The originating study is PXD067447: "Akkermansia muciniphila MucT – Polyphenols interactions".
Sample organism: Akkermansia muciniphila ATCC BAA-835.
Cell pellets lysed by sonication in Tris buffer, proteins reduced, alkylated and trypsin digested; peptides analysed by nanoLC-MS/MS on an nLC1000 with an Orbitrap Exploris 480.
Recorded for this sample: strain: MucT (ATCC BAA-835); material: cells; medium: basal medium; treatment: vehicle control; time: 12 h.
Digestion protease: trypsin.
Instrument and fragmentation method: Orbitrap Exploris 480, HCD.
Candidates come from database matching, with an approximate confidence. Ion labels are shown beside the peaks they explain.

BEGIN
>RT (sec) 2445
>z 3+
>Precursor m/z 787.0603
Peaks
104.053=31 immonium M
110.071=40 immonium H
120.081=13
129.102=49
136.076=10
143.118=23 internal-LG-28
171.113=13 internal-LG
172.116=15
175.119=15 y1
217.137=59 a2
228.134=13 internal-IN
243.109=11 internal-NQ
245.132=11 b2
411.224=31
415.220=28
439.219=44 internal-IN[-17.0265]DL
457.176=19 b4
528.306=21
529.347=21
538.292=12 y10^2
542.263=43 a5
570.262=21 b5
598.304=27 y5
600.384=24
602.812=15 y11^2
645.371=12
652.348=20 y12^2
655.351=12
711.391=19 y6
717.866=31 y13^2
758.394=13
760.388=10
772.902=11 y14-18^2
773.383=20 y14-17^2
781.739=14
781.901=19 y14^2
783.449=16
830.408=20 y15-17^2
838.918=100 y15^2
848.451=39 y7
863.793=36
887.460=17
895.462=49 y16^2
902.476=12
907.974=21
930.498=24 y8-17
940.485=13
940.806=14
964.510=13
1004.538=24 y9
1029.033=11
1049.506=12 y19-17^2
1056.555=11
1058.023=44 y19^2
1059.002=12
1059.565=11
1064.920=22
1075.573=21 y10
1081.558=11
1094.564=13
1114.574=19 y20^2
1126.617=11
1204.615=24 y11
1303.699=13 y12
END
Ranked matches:
- MIN[-17.0265]DLINQMVEAGVHLGHQTR [0.75]
Measured neutral mass: 2358.159 Da